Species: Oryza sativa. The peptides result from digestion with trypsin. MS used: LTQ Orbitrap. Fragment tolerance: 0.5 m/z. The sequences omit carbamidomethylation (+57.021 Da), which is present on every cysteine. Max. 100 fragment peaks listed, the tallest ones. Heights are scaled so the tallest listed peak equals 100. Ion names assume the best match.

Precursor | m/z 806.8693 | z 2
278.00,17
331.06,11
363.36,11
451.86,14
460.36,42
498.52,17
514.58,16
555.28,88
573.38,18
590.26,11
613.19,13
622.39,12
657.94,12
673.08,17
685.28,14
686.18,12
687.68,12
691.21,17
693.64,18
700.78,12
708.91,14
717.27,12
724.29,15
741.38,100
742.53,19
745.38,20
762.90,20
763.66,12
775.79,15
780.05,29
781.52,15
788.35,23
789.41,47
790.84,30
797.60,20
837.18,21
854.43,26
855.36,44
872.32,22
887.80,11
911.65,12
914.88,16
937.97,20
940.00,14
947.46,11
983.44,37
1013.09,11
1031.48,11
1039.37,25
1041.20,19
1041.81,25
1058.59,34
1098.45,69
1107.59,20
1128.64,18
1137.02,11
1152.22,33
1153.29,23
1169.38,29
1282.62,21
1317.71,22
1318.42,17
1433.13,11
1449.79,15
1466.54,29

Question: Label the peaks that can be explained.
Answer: 278.00 y2 +MK | 555.28 y4 +NY | 741.38 y5 +W | 854.43 y6 +L | 983.44 y7 +E | 1098.45 y8 +D | 1169.38 y9 +A | 1282.62 y10 +L | 331.06 b3 +TDN | 872.32 b8 | 1058.59 b9 +W | 1466.54 b12 +NYM | 724.29 y5-NH3 | 613.19 b6-NH3 | 855.36 b8-NH3 | 742.53 y5 isotope

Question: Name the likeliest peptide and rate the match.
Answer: TDNLADELWNYMK
ID confidence: high

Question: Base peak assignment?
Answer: The peak at m/z 741.38 is y5: the last 5 residues (WNYMK), charge 1+.

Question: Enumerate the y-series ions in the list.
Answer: y2, y4, y5, y6, y7, y8, y9 and y10.

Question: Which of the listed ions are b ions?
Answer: b3, b8, b9 and b12.